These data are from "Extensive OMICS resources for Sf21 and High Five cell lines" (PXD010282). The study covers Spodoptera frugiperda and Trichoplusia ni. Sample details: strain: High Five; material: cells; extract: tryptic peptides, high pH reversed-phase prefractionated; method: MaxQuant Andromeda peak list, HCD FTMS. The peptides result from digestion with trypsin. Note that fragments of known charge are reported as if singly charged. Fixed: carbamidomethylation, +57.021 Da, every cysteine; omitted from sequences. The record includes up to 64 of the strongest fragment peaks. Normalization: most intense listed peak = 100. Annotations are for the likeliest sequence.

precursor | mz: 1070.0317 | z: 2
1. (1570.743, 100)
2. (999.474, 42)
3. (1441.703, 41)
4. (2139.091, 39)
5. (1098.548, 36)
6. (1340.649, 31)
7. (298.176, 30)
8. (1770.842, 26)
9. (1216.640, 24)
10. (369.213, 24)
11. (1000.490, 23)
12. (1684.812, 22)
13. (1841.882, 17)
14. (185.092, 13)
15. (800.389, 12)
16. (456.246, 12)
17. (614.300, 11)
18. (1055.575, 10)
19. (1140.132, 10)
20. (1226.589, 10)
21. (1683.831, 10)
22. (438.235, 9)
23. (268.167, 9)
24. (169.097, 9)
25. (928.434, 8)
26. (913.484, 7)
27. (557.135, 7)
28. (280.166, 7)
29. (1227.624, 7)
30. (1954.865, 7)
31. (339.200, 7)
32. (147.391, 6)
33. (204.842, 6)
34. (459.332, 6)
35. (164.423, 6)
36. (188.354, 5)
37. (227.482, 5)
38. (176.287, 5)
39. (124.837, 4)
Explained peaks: y_5 at 614.300, y_6 +W at 800.389, y_7 +Q at 928.434, y_8 +A at 999.474, y_9 +V at 1098.548, y_10 +Q at 1226.589, y_11 +N at 1340.649, y_12 +T at 1441.703, y_13 +E at 1570.743, y_14 +I at 1683.831, y_15 +S at 1770.842, y_16 +A at 1841.882, b_2 +SP at 185.092, b_3 +L at 298.176, b_4 +A at 369.213, b_5 +S at 456.246, b_3-H2O at 280.166, b_5-H2O at 438.235
Best candidate: SPLASIETNQVAQWNSHTR [0.99]
Modifications: none
Elemental formula: C91H143N29O31
Calculated mass: 2138.0505 Da
Mass error: -0.8 ppm
Intensity explained: 66%
Bond coverage: 13 of 18
Source protein: Large ribosomal subunit protein uL3m (LOC113493294, A0A7E5VFE7)
Taxon: Trichoplusia ni
Neutral mass: 2138.049 Da
Residues whose order the peaks leave open: S1-P2, N15-R19